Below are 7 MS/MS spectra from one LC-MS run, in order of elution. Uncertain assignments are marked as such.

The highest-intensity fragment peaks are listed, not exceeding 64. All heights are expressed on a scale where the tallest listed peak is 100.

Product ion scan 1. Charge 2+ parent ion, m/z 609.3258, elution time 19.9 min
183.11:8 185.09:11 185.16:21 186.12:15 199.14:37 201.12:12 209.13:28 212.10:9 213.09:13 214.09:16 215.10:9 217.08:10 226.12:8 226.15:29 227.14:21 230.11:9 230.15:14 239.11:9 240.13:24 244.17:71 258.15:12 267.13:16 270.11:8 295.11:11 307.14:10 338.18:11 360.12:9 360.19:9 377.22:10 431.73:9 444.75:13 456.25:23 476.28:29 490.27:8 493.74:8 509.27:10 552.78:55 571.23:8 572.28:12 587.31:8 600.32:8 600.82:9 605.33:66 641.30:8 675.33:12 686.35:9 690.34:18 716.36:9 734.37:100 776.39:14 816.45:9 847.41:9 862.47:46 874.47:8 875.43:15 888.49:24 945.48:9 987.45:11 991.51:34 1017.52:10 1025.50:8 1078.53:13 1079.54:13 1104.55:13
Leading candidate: unassigned

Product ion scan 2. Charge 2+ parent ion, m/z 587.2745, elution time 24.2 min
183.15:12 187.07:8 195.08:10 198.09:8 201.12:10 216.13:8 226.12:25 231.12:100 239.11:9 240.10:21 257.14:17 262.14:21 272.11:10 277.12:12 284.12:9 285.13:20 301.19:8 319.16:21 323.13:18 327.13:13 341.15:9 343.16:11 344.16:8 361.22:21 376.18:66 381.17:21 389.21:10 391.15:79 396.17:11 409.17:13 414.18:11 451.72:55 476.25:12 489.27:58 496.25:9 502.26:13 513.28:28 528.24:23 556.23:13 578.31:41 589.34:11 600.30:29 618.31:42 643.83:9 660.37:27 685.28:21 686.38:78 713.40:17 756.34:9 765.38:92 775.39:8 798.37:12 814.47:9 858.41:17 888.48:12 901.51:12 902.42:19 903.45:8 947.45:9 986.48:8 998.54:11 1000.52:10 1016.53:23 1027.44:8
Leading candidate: C(+39.99)KHFELGGDK
Estimated probability: 75%
Also possible: none in contention
Annotated peaks:
mz,ion
257.14,HF-CO internal
262.14,y2
272.11,b2
277.12,FE internal
285.13,HF internal
319.16,y3
343.16,LGGD internal
376.18,y4
381.17,a3
391.15,b3-H2O
396.17,HFE-H2O internal
409.17,b3
414.18,HFE internal
451.72,y8²⁺
489.27,y5
528.24,a4
556.23,b4
600.30,y6-H2O
618.31,y6
685.28,b5
765.38,y7
1027.44,b9

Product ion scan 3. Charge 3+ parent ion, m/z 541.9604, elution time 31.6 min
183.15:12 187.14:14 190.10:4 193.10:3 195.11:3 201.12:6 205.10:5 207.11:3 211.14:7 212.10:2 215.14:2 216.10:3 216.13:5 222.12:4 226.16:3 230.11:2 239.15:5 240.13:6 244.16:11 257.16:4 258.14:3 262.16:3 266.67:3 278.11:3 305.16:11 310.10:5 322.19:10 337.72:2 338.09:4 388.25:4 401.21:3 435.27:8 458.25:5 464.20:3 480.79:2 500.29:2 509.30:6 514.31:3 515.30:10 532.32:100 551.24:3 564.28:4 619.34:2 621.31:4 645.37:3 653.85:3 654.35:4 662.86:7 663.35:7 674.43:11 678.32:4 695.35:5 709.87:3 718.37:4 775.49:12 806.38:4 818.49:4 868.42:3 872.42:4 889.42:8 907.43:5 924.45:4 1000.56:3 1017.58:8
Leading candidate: unidentified

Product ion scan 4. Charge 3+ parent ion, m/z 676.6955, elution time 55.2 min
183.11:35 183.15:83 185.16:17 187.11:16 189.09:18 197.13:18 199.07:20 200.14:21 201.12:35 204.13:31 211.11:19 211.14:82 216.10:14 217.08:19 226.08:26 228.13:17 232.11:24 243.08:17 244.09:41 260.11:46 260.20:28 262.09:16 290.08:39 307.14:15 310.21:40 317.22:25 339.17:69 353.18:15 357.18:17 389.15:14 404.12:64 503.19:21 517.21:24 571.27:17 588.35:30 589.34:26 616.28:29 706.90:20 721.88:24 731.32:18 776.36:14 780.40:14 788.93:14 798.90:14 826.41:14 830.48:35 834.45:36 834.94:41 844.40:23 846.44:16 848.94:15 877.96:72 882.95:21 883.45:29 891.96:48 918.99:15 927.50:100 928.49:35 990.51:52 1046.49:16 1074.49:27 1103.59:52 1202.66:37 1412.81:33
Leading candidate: no reliable match

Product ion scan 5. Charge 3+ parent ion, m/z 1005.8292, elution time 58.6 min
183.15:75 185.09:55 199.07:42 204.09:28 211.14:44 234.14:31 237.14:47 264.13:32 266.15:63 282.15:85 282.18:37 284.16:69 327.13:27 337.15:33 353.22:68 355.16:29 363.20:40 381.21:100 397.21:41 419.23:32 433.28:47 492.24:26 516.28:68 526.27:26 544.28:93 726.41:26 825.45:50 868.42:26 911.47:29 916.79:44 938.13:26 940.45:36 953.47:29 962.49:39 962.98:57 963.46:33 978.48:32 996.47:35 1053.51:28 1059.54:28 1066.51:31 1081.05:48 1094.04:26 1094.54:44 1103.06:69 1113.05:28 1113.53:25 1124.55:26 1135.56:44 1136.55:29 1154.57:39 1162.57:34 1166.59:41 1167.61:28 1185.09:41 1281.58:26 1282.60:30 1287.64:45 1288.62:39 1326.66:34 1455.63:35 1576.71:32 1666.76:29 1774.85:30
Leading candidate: TGQEVVFVAEPDN(+0.98)KNVYKFELDTSER
Estimated probability: 30%
Also possible: TGQEVVFVAEPDNKN(+0.98)VYKFELDTSER, probability 25%
Annotated peaks (best match):
mz,ion
492.24,y4
978.48,y16²⁺
996.47,y8
1124.55,y9
1287.64,y10

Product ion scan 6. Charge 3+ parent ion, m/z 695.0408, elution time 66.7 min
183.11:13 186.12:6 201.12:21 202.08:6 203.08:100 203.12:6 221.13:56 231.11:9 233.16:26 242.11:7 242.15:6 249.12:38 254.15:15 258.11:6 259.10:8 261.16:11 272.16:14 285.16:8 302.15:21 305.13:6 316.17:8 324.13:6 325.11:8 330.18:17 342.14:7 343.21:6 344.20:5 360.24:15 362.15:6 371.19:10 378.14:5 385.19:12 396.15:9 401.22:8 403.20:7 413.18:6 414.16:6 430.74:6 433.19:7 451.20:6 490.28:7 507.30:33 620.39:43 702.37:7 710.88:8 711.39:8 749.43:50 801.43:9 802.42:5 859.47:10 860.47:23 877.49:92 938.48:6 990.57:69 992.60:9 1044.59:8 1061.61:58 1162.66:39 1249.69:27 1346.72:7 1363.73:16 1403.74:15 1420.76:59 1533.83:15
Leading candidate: MAVTFIGNSTAIQELFK(+57.02)R
Estimated probability: 75%
Also possible: none in contention
Annotated peaks:
mz,ion
183.11,VT-H2O internal
201.12,VT internal
202.08,NS internal
203.08,b2
221.13,TF-CO internal
231.11,TF-H2O internal
233.16,FI-CO internal
242.15,IQ internal
249.12,TF internal
254.15,AVT-H2O internal
258.11,QE internal
259.10,GNS internal
261.16,FI internal
272.16,AVT internal
285.16,IGN internal
302.15,b3
343.21,y2-NH3
360.24,y2
371.19,IQE internal
385.19,b4-H2O
403.20,b4
430.74,y6-NH3²⁺
490.28,y3-NH3
507.30,y3
620.39,y4
702.37,b7-H2O
710.88,y12²⁺
749.43,y5
859.47,y6-H2O
860.47,y6-NH3
877.49,y6
990.57,y7
1044.59,y8-NH3
1061.61,y8
1162.66,y9
1249.69,y10
1346.72,y11-NH3
1363.73,y11
1403.74,y12-NH3
1420.76,y12
1533.83,y13

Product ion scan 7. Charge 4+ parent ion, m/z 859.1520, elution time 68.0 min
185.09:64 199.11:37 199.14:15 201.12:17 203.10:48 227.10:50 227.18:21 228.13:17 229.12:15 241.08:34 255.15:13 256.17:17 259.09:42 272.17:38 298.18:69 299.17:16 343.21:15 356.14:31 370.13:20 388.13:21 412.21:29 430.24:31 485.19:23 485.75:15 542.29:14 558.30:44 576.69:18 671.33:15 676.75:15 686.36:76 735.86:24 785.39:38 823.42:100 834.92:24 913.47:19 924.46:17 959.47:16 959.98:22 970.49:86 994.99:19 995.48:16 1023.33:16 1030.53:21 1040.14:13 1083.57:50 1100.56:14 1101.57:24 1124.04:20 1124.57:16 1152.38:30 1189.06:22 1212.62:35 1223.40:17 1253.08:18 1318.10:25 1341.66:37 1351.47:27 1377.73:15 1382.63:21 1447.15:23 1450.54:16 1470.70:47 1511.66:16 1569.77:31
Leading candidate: unknown

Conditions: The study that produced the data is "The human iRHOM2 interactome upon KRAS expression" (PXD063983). Source species: Homo sapiens. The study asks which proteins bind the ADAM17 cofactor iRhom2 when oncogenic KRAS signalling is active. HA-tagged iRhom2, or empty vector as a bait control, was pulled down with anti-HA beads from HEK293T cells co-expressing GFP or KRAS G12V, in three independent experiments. Sample details: material: cells (anti-HA immunoprecipitate); genotype: HA-iRhom2 wild type; treatment: GFP control; medium: DMEM high glucose with 10% FBS; extract: anti-HA pull-down, on-bead tryptic digest. Proteolysis: trypsin. Mass spectrometer: Q Exactive. Fragmentation method: HCD.